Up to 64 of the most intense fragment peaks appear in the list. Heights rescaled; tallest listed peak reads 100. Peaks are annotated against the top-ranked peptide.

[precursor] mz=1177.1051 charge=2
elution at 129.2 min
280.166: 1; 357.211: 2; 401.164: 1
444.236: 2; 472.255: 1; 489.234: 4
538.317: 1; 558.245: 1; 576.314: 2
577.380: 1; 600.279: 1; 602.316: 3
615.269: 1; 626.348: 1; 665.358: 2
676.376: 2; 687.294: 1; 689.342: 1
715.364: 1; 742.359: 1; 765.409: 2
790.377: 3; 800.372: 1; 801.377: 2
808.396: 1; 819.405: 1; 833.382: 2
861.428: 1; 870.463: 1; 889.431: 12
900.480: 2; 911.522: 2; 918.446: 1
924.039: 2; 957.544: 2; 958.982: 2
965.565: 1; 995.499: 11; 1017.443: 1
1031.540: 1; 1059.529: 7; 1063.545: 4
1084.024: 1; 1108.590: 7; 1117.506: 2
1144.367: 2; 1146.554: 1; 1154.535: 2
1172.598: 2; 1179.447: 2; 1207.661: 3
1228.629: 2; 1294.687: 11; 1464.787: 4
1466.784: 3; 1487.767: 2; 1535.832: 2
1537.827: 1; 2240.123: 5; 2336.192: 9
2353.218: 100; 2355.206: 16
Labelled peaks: 765.409: y_7, 995.499: y_9 +ET, 1108.590: y_10 +I, 1207.661: y_11 +V, 1294.687: y_12 +S, 1464.787: y_14 +GL, 1535.832: y_15 +A, 2240.123: y_21, 489.234: b_4, 602.316: b_5 +L, 689.342: b_6 +S, 889.431: b_8 +EA, 1059.529: b_10 +GL, 1146.554: b_11 +S, 1487.767: b_14 +VIE, 538.317: b_5-CH4SO, 800.372: b_7-H2O, 861.428: a_8, 1031.540: a_10, 2353.218: prec, 357.211: internal-GLSV
Proposed peptides:
1. LIDM(ox)LSEAGLSVIETTSFVSPK (0.99)
Modifications: oxidation on M4 | Chemical formula: C104H173N23O36S | Theoretical neutral mass: 2352.2134 Da | Precursor mass error: -7.6 ppm

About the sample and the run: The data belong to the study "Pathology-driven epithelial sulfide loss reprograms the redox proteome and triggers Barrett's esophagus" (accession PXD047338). The biological material was derived from Homo sapiens. Recorded for this sample: material: esophageal biopsy. Peptides were generated by digestion with trypsin. The instrument was timsTOF Pro 2.